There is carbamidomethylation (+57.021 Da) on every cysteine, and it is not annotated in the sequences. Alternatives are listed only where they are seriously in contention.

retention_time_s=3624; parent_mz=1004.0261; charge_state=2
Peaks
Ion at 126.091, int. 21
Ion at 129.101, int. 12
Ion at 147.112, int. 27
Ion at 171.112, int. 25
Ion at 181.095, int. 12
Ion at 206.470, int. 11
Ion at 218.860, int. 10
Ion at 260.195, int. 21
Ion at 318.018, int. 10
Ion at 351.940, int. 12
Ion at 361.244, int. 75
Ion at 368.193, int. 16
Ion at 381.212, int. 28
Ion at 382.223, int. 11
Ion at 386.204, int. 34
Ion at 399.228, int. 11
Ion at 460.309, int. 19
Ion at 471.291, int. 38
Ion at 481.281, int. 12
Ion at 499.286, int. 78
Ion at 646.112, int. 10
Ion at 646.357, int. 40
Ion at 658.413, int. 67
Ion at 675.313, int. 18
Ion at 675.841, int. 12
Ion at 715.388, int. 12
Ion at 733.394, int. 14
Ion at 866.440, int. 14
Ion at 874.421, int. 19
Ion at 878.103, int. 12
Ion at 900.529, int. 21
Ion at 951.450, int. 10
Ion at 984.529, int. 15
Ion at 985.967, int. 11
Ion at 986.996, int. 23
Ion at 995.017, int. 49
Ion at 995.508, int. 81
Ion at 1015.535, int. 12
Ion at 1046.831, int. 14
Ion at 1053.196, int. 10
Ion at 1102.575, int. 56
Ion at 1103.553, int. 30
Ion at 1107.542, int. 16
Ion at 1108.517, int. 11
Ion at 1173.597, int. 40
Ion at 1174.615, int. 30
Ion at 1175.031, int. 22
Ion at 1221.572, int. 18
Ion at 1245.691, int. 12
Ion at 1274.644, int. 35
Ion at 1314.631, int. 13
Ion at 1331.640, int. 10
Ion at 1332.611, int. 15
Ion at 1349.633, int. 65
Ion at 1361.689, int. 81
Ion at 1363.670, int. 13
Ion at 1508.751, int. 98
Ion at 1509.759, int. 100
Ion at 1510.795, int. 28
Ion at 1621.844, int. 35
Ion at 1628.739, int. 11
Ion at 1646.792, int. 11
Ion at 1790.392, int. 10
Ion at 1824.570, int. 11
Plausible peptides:
* (+42.01)-KSQIFSTASDNQPTVTIK (confidence 0.99)
Mods: acetylation on the N-terminus
Molecular formula: C87H143N23O31
Calculated mass: 2006.0320 Da
Share of listed intensity explained: 75%
Backbone bonds with an ion: 15 of 17
From protein: Endoplasmic reticulum chaperone BiP (HSPA5, P11021)
Protein's organism: Homo sapiens
Peak annotations: y1-H2O (129.101), y1 (147.112), b1 (171.112), y2 (260.195), y3 (361.244), b3-H2O (368.193), b3 (386.204), y4 (460.309), a4 (471.291), b4-H2O (481.281), b4 (499.286), b5 (646.357), y6 (658.413), b12²⁺ (675.313), b6-H2O (715.388), b6 (733.394), y16-H2O²⁺ (866.440), b16²⁺ (874.421), y8 (900.529), precursor-H2O²⁺ (995.017), precursor-NH3²⁺ (995.508), y9 (1015.535), y10 (1102.575), b10 (1107.542), y11 (1173.597), b11 (1221.572), y12 (1274.644), b12-H2O (1331.640), b12-NH3 (1332.611), b12 (1349.633), y13 (1361.689), y14 (1508.751), y14 M+1 (1509.759), y15 (1621.844), b15 (1646.792)

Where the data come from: The sample comes from Homo sapiens. Enzymatic digestion was performed using trypsin. Precursor fragmentation: HCD.